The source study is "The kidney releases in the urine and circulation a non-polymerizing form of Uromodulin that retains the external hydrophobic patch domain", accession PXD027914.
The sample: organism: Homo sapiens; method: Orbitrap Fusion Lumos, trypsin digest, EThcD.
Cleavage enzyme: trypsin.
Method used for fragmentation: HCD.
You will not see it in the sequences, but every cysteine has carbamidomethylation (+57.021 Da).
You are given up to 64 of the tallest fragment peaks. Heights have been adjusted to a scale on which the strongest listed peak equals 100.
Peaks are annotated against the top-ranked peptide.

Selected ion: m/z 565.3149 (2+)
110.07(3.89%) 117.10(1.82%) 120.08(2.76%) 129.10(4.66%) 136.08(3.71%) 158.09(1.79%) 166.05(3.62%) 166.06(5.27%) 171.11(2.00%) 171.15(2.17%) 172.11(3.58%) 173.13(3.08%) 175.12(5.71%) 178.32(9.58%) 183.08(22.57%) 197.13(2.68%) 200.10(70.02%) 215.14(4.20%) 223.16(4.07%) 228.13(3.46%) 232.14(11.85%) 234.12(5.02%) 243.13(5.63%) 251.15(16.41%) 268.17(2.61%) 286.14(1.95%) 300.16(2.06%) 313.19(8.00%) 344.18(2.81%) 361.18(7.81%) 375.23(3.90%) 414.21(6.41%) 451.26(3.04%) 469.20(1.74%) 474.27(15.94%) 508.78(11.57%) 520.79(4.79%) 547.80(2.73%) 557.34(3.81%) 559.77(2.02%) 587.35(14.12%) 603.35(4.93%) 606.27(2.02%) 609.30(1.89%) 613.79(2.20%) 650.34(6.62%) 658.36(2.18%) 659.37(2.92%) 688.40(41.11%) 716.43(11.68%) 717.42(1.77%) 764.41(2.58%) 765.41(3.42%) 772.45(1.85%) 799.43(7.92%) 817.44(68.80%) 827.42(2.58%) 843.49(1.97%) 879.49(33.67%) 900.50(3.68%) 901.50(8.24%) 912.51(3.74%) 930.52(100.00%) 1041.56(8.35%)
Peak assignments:
175.12	y1 +R
232.14	y2 +G
361.18	y3 +E
474.27	y4 +L
587.35	y5 +L
688.40	y6 +T
817.44	y7 +E
930.52	y8 +I
200.10	b2 +AQ
313.19	b3 +I
158.09	y1-NH3
799.43	y7-H2O
912.51	y8-H2O
1041.56	y9-NH3
520.79	y9-H2O++
183.08	b2-NH3
172.11	a2
197.13	internal TL-H2O
215.14	internal TL
243.13	internal IE
300.16	internal LEG
344.18	internal IET
What it could be:
* AQIETLLEGR | secure
Elemental formula: C48H84N14O17; Mass error: +1.2 ppm; Share of listed intensity explained: 67%; Bond coverage: 8 of 9; Residues the ladder does not order: A1-Q2